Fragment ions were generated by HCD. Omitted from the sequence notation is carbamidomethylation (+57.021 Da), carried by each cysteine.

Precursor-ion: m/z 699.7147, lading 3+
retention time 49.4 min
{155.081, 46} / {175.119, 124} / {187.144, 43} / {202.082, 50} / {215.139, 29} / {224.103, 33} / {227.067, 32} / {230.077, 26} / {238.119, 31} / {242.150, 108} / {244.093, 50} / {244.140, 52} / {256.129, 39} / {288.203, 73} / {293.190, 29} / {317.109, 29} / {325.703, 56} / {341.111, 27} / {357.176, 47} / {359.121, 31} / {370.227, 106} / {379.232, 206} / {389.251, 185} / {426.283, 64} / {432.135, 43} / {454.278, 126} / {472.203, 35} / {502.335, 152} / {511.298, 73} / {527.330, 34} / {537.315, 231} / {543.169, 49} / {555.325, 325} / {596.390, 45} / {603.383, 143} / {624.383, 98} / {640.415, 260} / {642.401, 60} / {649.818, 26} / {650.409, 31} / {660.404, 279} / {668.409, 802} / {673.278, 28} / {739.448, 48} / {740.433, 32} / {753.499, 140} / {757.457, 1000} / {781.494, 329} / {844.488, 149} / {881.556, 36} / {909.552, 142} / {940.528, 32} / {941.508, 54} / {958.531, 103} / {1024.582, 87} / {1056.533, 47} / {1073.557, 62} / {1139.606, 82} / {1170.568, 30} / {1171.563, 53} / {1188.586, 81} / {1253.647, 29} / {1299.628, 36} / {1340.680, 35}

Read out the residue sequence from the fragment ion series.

The precursor, m/z 699.7147 with charge state 3+, has neutral mass 2096.122 Da.

y-ion ladder, read starting at the C-terminus, from H2O plus a proton (19.018):
y1 175.119: +156.101 = R
y2 288.203: +113.084 = L/I
y3 389.251: +101.048 = T
y4 502.335: +113.084 = L/I
y5 603.383: +101.048 = T
y6 660.404: +57.021 = G
y7 757.457: +97.053 = P
y8 844.488: +87.031 = S
y9 958.531: +114.043 = N
y10 1073.557: +115.026 = D
y11 1188.586: +115.029 = D
Final y -> MH+: 908.54 = an unresolved gap

b series, reading in from the N-terminus, initial value a proton (1.007):
b2 244.140: +243.133 = perhaps D + K, or R + S (order unknown)
b4 454.278: +210.138 = perhaps L/I + P (order unknown)
b5 555.325: +101.047 = T
b6 668.409: +113.084 = L/I
b7 781.494: +113.085 = L/I
b8 909.552: +128.058 = Q
b9 1024.582: +115.030 = D
b10 1139.606: +115.024 = D
b11 1253.647: +114.041 = N
b12 1340.680: +87.033 = S

What the steps support is [243.133 Da][210.138 Da]TLLQDDNSPGTLTLR; they leave the rest open. L is written for L/I.

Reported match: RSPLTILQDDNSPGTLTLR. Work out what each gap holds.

243.133 Da is RS, whose residues add up to 243.133.
210.138 Da is PL, whose residues add up to 210.137.
Total: 2096.123 Da calculated, 2096.122 Da from the precursor.

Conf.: confident
What each peak is:
155.081	internal PG
175.119	y1
187.144	internal LT-CO
202.082	internal NS
215.139	internal LT
230.077	internal DN
238.119	internal PGT-H2O
242.150	internal LQ
244.093	internal QD
244.140	b2
256.129	internal PGT
288.203	y2
293.190	y5-H2O^2
317.109	internal DNS
325.703	b6-H2O^2
357.176	internal LQD
359.121	internal QDD
370.227	y7-H2O^2
379.232	y7^2
389.251	y3
426.283	a4
432.135	internal DDNS
454.278	b4
472.203	internal LQDD
502.335	y4
527.330	a5
537.315	b5-H2O
555.325	b5
603.383	y5
640.415	a6
649.818	y12-H2O^2
660.404	y6
668.409	b6
739.448	y7-H2O
740.433	y7-NH3
753.499	a7
757.457	y7
781.494	b7
844.488	y8
881.556	a8
909.552	b8
940.528	y9-H2O
941.508	y9-NH3
958.531	y9
1024.582	b9
1056.533	y10-NH3
1073.557	y10
1139.606	b10
1170.568	y11-H2O
1171.563	y11-NH3
1188.586	y11
1253.647	b11
1299.628	y12-NH3
1340.680	b12